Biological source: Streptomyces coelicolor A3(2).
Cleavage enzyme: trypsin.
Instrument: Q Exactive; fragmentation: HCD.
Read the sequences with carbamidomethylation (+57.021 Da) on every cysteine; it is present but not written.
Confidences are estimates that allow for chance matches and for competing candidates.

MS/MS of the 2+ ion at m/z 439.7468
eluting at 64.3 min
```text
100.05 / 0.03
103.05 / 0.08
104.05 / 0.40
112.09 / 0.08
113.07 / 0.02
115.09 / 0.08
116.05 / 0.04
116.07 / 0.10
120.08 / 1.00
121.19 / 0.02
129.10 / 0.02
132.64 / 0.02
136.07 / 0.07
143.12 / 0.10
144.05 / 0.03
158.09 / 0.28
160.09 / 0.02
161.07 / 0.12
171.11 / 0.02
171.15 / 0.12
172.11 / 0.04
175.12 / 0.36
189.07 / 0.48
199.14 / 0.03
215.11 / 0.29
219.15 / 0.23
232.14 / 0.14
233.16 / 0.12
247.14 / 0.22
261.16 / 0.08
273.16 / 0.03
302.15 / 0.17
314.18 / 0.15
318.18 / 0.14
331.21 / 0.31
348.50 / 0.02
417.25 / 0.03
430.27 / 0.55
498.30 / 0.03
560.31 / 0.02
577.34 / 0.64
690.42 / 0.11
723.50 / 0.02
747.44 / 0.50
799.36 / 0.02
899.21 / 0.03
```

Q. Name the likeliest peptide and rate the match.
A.
* MGLFVVGR, firm

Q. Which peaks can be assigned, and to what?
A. y1+ (175.12), y2+ (232.14), y3+ (331.21), y4+ (430.27), y5+ (577.34), y6+ (690.42), y7+ (747.44), b2+ (189.07), b3+ (302.15), y1-NH3+ (158.09), y2-NH3+ (215.11), y3-NH3+ (314.18), y5-NH3+ (560.31), a2+ (161.07), int GL-CO (143.12), int GL (171.11), int VV-CO (171.15), int VV (199.14), int FV-CO (219.15), int LF-CO (233.16), int FV (247.14), int LF (261.16), int GLF (318.18), int GLFV (417.25), imm. M (104.05), imm. R-NH3 (112.09), imm. F (120.08)

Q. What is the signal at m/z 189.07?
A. What appears at m/z 189.07 is b2+, namely the first 2 residues (MG), charge 1+.